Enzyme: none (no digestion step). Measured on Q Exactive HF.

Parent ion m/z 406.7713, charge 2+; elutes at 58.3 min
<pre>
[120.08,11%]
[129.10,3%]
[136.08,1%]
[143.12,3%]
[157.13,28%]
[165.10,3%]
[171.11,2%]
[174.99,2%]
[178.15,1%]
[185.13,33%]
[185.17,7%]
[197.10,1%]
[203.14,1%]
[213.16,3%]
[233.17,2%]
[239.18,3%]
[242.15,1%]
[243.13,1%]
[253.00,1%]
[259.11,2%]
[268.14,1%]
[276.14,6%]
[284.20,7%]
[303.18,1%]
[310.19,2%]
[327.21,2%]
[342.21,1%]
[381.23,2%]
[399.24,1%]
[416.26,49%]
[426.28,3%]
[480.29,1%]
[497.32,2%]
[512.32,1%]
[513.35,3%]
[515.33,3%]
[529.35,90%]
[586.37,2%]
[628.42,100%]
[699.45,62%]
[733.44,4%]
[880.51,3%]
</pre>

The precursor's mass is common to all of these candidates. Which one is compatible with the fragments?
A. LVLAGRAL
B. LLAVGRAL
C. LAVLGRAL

Final answer: C, LAVLGRAL.

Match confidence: 90%
Other candidates: LAVLLRQ, probability 5%
Explained peaks (first sequence): 628.42 -> y6+, 529.35 -> y5+, 699.45 -> y7+, 416.26 -> y4+, 185.13 -> b2+, 157.13 -> a2+, 284.20 -> b3+, 185.17 -> internal VL-CO, 143.12 -> internal AV-CO, 213.16 -> internal VL, 426.28 -> internal VLGR, 171.11 -> internal AV, 327.21 -> internal LGR, 342.21 -> y3-NH3+, 512.32 -> y5-NH3+, 399.24 -> y4-NH3+, 203.14 -> y2+